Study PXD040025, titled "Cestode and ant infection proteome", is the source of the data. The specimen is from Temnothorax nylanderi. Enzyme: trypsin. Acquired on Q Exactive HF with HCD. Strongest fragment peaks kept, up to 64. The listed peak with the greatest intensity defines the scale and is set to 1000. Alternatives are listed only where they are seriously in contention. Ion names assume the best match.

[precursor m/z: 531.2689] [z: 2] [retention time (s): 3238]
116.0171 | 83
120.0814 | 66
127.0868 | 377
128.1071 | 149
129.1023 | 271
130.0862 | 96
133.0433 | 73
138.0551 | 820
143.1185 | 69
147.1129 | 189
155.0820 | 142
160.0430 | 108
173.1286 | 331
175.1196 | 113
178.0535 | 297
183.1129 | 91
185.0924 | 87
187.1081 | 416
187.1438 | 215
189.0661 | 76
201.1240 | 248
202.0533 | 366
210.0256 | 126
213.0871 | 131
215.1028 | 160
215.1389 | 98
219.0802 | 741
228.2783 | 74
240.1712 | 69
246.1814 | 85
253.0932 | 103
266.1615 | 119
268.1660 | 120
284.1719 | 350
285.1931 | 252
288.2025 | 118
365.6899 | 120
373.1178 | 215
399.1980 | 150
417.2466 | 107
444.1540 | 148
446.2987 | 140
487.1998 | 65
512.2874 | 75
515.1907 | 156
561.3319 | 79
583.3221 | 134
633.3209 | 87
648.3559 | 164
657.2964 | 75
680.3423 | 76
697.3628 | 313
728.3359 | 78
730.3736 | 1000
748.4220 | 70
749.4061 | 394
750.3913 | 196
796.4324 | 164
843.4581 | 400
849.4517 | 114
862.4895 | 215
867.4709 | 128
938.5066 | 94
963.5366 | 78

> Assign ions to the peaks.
{"175.12": "y1", "288.20": "y2", "417.25": "y3", "633.32": "y5", "730.37": "y6", "365.69": "y6^2+", "843.46": "y7", "219.08": "b2", "155.08": "b2-64", "268.17": "b3-64"}

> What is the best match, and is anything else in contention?
AM(ox)LPTDELR
Confidence: very high, 99%

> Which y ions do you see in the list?
y1, y2, y3, y5, y6 and y7.

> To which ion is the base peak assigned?
The m/z 730.3736 peak is y6, meaning the last 6 residues (PTDELR), charge 1+.

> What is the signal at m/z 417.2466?
At m/z 417.2466 the ion is y3, which denotes the last 3 residues (ELR), charge 1+.

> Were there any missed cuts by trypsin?
No missed sites.